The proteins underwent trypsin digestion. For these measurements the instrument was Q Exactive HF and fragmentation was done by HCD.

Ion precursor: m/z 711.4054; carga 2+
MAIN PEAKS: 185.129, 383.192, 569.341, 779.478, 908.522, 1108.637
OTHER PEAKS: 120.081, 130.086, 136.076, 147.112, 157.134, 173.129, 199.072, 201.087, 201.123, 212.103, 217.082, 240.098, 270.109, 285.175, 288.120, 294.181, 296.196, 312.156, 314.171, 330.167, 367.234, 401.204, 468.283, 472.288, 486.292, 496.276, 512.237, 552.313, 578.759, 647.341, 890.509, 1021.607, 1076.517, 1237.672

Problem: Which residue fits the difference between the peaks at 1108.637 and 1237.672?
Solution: The gap amounts to 129.035; the matching residue is glutamate (E) at residue mass 129.043.

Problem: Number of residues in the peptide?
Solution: Number of residues: 13.

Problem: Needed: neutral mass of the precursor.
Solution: Applying (m/z − 1.00728) × 2 yields 1420.796 Da.

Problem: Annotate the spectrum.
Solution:
ion	m/z
a2	157.134
int(SI-CO)	173.129
b2	185.129
int(ES-H2O)	199.072
int(AE)	201.087
int(SI)	201.123
int(ES)	217.082
int(AES-H2O)	270.109
int(AES)	288.120
int(PPV)	294.181
int(ESI-H2O)	312.156
b3	314.171
int(ESI)	330.167
b4-H2O	383.192
b4	401.204
y4	472.288
b5-H2O	496.276
y5-NH3	552.313
y5	569.341
y7	779.478
y8-H2O	890.509
y8	908.522
y9	1021.607
y10	1108.637
y11	1237.672

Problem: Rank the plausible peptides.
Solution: LAESIEPLPPVTR
Probability correct: 0.99

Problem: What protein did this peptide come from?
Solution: RNA polymerase II degradation factor 1 (BJF96_g7693, A0AA44WD98), residues 262 to 274.

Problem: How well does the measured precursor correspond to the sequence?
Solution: Computed m/z 711.4036, giving +2.6 ppm error.

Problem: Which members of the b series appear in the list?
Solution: b2, b3 and b4.

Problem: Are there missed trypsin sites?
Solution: Zero missed sites.